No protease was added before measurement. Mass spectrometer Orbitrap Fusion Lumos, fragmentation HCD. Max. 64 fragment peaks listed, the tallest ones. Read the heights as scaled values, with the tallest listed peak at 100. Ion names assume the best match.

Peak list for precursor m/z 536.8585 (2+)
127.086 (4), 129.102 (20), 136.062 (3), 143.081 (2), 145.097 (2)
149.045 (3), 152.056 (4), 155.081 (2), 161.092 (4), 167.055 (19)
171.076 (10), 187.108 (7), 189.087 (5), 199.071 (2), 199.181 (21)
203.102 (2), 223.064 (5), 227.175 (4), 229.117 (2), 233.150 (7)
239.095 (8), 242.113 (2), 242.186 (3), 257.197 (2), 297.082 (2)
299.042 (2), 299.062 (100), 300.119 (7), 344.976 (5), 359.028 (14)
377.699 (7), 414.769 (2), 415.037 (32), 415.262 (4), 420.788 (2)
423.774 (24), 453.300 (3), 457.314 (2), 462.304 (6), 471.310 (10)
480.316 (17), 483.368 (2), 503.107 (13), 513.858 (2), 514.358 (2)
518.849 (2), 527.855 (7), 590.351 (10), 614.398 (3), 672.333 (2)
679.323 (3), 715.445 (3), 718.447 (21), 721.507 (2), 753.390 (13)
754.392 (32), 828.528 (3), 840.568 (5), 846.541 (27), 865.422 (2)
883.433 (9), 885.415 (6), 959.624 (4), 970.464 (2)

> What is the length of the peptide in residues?
10 residues.

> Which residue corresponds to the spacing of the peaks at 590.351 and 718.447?
The residue matching the gap of 128.096 is lysine (K), residue mass 128.095.

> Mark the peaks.
233.15 -> y2 +TI; 590.35 -> y6; 718.45 -> y7 +K; 846.54 -> y8 +K; 423.77 -> y8 2+; 959.62 -> y9 +I; 480.32 -> y9 2+; 227.18 -> b2 +LI; 483.37 -> b4 +KK; 840.57 -> b8; 420.79 -> b8 2+; 471.31 -> b9 2+ +T; 828.53 -> y8-H2O; 414.77 -> y8-H2O 2+; 415.26 -> y8-NH3 2+; 721.51 -> b7-H2O; 462.30 -> b9-H2O 2+; 199.18 -> a2; 527.86 -> p-H2O 2+

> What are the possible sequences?
LIKKGKATTI (very strong)

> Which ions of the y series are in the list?
y2, y6, y7, y8 and y9.

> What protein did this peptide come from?
Carbamoyl-phosphate synthase [ammonia], mitochondrial (CPS1, P31327), residues 397 to 406.